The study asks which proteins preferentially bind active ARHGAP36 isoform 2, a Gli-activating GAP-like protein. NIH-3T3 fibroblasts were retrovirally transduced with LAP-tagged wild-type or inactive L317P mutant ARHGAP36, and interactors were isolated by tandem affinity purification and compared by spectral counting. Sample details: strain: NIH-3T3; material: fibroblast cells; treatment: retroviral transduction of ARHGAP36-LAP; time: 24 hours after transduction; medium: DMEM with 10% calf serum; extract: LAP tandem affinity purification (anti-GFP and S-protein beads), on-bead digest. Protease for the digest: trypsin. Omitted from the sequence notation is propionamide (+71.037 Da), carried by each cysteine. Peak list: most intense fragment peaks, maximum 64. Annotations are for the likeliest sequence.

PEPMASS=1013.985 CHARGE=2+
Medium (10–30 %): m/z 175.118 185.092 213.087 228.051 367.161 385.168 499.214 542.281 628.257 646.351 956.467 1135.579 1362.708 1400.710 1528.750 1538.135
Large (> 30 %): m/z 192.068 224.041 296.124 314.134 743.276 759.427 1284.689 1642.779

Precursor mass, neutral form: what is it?
2025.955 Da; that is (m/z − 1.00728) times 2.

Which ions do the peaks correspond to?
175.118 (y1), 185.092 (a2), 213.087 (b2), 296.124 (b3-H2O), 314.134 (b3), 367.161 (b4-H2O), 385.168 (b4), 499.214 (b5), 628.257 (b6), 646.351 (y5), 743.276 (b7), 759.427 (y6), 956.467 (y16++), 1284.689 (y10), 1528.750 (y12), 1642.779 (y13)

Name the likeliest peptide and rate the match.
1. DPTANEDPEWILVEKDR	near certain, 99%

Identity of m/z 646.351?
The peak at m/z 646.351 is assigned to y5, which represents the last 5 residues (VEKDR), charge 1+.